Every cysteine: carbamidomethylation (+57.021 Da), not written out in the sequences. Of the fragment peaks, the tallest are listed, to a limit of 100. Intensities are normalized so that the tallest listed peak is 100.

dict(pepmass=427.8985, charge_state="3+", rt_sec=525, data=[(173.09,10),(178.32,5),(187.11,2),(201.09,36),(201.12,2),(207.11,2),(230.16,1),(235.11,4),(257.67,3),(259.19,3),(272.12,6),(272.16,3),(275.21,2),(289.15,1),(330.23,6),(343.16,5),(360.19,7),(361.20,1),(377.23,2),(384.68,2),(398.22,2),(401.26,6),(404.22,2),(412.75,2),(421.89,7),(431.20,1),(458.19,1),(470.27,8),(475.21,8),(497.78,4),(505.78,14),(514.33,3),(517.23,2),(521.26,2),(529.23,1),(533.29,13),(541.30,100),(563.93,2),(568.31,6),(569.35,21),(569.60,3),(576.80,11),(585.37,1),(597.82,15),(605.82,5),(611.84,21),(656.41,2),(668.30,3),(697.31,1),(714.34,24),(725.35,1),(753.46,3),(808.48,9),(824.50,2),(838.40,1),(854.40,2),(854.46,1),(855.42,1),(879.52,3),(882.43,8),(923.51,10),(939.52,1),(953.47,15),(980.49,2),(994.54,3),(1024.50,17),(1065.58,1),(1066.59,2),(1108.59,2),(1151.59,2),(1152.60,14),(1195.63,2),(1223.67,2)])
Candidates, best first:
- AEAADAPAAPAAKK, 99%
Mods: none | Calculated monoisotopic mass: 1280.6725 Da | Share of listed intensity explained: 85% | Backbone bonds with an ion: 13 of 13 | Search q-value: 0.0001 | Observed mass: 1280.674 Da | Order not fixed by the main ion series: none
Assigned peaks: 173.09 -> a2, 201.09 -> b2, 257.67 -> y5++, 259.19 -> z2, 272.12 -> b3, 275.21 -> y2, 289.15 -> c3, 330.23 -> z3, 343.16 -> b4, 360.19 -> c4, 361.20 -> y12+++, 377.23 -> y8++, 401.26 -> z4, 404.22 -> y13+++, 412.75 -> y9++, 421.89 -> precursor-H2O+++, 458.19 -> b5, 470.27 -> y10++, 475.21 -> c5, 497.78 -> z11++, 505.78 -> y11++, 514.33 -> y5, 529.23 -> b6, 533.29 -> z12++, 541.30 -> y12++, 569.35 -> z6, 576.80 -> c13++, 585.37 -> y6, 597.82 -> z13++, 605.82 -> y13++, 656.41 -> y7, 697.31 -> b8, 714.34 -> c8, 753.46 -> y8, 808.48 -> z9, 824.50 -> y9, 882.43 -> c10, 923.51 -> z10, 939.52 -> y10, 953.47 -> c11, 994.54 -> z11, 1024.50 -> c12, 1065.58 -> z12, 1066.59 -> z12+H, 1151.59 -> c13-H, 1152.60 -> c13, 1195.63 -> z13+H

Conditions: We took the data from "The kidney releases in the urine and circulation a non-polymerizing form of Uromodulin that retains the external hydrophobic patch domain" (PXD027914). Experimental condition: organism: Homo sapiens; method: Orbitrap Fusion Lumos, trypsin digest, EThcD. Proteins were proteolysed with trypsin. MS/MS fragmentation: EThcD.